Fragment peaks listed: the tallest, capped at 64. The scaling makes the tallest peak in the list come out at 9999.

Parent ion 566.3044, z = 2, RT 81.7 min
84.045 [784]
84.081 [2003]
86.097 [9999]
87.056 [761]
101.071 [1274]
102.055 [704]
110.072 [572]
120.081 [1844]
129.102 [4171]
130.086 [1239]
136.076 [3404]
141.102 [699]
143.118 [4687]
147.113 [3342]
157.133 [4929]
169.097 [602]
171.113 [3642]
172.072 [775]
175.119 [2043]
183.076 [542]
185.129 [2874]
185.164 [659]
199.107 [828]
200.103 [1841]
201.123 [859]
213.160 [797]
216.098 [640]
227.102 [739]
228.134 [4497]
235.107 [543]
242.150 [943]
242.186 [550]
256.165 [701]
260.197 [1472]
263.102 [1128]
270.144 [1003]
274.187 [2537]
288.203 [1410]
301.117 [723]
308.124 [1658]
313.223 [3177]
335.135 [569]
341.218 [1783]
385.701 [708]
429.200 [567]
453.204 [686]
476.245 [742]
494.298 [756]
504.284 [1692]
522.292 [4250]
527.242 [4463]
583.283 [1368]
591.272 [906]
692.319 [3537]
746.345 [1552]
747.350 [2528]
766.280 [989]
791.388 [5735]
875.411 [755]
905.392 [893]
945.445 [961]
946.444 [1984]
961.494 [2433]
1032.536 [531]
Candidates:
1) VAGIVTDSDVR (0.99)
Formula: C47H82N14O18
Backbone bonds with an ion: 9 of 10
Precursor neutral mass: 1130.594 Da
Explained peaks:
mz,ion
175.119,y1
274.187,y2
476.245,y4
591.272,y5
692.319,y6
791.388,y7
961.494,y9
1032.536,y10
171.113,b2
228.134,b3
341.218,b4
143.118,a2
313.223,a4
242.150,int(AGI)
86.097,L/I immonium
Probably co-isolated: AIAQYSYTGR, 2+, precursor 565.28. Ions: b2 185.129, b3 256.165, y5 583.283, y6 746.345, y8 945.445

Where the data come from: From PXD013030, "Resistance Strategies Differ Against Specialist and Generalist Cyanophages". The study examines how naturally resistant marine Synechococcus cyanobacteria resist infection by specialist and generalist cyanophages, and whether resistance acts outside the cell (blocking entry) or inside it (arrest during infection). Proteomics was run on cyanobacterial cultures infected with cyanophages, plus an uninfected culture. Protease for the digest: trypsin. Fragment spectra were generated by HCD and measured on Q Exactive.